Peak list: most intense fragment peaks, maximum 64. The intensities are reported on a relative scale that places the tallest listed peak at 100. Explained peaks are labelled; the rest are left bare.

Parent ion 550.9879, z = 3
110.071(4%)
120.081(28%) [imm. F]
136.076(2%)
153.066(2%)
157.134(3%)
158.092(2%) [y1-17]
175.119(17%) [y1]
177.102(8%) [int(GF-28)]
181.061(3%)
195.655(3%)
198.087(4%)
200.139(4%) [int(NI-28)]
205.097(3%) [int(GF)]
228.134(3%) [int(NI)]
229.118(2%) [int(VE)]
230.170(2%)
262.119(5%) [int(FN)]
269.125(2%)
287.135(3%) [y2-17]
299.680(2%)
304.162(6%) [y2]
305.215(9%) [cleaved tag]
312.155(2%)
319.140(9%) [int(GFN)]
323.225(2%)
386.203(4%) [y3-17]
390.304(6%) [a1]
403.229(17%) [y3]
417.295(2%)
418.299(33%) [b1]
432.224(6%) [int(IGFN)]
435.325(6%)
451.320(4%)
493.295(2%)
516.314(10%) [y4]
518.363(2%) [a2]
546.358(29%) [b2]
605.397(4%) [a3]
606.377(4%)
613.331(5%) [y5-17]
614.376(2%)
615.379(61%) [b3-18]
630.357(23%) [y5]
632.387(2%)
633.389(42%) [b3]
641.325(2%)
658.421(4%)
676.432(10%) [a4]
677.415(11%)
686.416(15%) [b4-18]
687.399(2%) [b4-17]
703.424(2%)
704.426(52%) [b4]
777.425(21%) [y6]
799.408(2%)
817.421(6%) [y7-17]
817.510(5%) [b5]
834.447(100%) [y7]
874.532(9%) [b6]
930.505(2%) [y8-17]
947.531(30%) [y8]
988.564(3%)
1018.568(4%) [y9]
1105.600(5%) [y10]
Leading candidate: [+304.2071]-LQSAIGFNIVER (99%)
PTMs: a TMTpro tag on the N-terminus; Molecular formula: C68[13C]7H124N18[15N]2O21; Precursor mass error: -0.4 ppm; Matched intensity: 89%; Bond coverage: 11 of 11; Organism: Rattus norvegicus; Measured neutral mass: 1649.942 Da

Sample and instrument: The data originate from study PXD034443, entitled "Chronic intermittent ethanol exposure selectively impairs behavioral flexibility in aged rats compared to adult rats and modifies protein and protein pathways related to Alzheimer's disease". Sample species: Rattus norvegicus. Experimental condition: material: hippocampus; time: young adult (8 weeks old at start); tmt mix: ethanol gavage and water gavage rats; fraction: 11. The proteins were cleaved with trypsin. The mass spectrometer was Q Exactive HF.